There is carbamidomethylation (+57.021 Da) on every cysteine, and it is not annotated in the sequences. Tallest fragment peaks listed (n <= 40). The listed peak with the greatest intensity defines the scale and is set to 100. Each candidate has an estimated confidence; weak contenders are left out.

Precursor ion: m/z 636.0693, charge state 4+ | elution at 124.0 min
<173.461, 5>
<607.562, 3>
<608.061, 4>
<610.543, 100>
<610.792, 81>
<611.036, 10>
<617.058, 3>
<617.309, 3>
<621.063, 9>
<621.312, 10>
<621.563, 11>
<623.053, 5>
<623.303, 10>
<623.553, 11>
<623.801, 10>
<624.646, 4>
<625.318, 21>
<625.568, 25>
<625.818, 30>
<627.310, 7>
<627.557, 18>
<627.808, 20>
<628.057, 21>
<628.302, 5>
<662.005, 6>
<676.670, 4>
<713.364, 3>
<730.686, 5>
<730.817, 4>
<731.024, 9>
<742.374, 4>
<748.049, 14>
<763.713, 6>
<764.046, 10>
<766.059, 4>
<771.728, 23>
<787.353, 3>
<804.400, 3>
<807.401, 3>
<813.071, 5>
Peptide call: none found

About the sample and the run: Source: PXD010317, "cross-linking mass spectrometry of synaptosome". Organism of origin: Mus musculus. Conditions of this sample: run type: fraction series; strain: C57BL/6; material: cerebellum; extract: synaptosome fraction; treatment: DSSO cross-linking; fraction: SCX fraction 19. Protease: trypsin. Which instrument and fragmentation? LTQ Orbitrap Elite and CID.